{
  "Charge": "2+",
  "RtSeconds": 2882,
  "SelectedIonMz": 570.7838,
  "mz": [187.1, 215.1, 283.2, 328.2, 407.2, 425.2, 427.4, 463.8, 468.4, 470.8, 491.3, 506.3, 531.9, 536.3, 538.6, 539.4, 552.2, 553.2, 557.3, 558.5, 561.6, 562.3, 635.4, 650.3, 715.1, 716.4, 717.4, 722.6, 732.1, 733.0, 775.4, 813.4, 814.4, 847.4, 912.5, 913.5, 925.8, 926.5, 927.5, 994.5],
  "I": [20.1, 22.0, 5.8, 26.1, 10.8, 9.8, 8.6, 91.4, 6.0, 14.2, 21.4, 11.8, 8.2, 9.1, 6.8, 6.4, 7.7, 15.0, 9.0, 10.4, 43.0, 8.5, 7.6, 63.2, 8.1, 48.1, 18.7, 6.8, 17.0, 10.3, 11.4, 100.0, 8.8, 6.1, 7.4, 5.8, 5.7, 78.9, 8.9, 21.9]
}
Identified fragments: 536.3 (y4), 650.3 (y5), 813.4 (y6), 926.5 (y7), 463.8 (y7(2+)), 215.1 (b2), 328.2 (b3), 491.3 (b4), 847.4 (b7), 994.5 (b8), 716.4 (b6-18), 187.1 (a2), 407.2 (y3 or y6(2+)), 561.6 (prec-18(2+)), 814.4 (y6+i), 927.5 (y7+i)
Likeliest peptide: DVLYNELM(ox)K (high)
Elemental formula: C50H81N11O17S
Backbone bonds with an ion: 6 of 8
Protein match: Aminotransferase (aspB, Q18BK6)
Location: 299-307
Organism: Clostridioides difficile
Order not fixed by the main ion series: D1-V2, E6-L7

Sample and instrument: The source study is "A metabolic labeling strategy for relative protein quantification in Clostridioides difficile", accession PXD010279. Sample species: Clostridioides difficile 630. Recorded for this sample: strain: 630Δerm; material: cells; extract: cytosolic protein fraction; medium: brain heart infusion (BHI) complex medium; time: late exponential phase; internal standard: 15N-labelled cells grown on 15N-CDCM. Proteolysis was carried out with trypsin. The fragmentation method was CID, and the measurements were made on LTQ Orbitrap Velos. Fragment tolerance: 0.5 m/z.